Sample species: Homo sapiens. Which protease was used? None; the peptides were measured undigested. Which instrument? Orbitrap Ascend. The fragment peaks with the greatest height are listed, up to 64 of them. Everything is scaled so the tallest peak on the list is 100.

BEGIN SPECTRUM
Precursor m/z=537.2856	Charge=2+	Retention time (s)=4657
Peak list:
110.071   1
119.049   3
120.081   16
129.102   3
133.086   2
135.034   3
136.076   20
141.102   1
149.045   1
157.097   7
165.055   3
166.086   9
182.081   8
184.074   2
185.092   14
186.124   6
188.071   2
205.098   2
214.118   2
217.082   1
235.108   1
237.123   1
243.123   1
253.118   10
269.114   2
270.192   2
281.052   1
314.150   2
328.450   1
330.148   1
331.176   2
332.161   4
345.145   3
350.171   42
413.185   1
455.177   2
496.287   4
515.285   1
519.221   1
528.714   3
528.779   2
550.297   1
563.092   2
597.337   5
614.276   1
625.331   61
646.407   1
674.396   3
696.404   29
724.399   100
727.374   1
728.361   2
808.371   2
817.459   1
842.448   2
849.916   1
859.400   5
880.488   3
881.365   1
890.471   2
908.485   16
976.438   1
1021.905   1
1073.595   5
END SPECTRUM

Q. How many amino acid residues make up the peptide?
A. 9 residues.

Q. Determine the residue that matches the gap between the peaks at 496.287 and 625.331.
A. With a residue mass of 129.043, glutamate (E) matches the gap of 129.044.

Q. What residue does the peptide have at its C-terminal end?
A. That is phenylalanine (F).

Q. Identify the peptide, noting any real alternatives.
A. RLPEEVPSF
Est. probability: 0.99

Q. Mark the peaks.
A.
120.081  immonium F
157.097  int PS-CO
166.086  y1
185.092  int PS
235.108  y2-H2O
253.118  y2
270.192  b2
332.161  y3-H2O
350.171  y3
496.287  b4
597.337  a5
625.331  b5
696.404  a6
724.399  b6
880.488  a8
890.471  b8-H2O
908.485  b8

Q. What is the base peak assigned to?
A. The ion b6 accounts for m/z 724.399: the first 6 residues (RLPEEV), charge 1+.

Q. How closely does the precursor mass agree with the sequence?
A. The error is +1.2 ppm, given a calculated m/z of 537.2849.

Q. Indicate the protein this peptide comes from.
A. Villin-like protein (VILL, O15195), residues 602 to 610.

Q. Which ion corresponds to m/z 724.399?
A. The peak at m/z 724.399 belongs to b6, i.e. the first 6 residues (RLPEEV), charge 1+.